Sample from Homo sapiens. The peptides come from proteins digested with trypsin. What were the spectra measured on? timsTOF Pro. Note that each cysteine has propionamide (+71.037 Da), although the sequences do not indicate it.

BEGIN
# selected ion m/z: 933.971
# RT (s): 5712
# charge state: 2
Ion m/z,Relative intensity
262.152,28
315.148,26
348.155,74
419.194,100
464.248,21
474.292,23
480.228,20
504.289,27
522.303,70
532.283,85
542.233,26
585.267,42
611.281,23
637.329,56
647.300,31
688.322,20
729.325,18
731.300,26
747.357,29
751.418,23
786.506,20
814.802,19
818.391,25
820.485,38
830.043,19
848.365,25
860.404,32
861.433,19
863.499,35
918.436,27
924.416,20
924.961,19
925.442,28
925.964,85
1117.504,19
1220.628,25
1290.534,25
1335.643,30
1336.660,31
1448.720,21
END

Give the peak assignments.
| m/z | ion |
|---|---|
| 262.152 | y2 |
| 348.155 | b3 |
| 419.194 | b4 |
| 504.289 | y4-H2O |
| 522.303 | y4 |
| 532.283 | b5 |
| 637.329 | y5 |
| 647.300 | b6 |
| 863.499 | y7 |
| 924.961 | precursor-H2O^2+ |
| 925.442 | precursor-NH3^2+ |
| 1117.504 | b10 |
| 1220.628 | y10 |
| 1335.643 | y11 |
| 1448.720 | y12 |

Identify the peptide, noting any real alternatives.
SPYAIDNNELLDFLSR [99%]

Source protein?
Multiple C2 and transmembrane domain-containing protein 1 (MCTP1, Q6DN14), residues 954 to 969.

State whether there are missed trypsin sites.
Zero missed sites.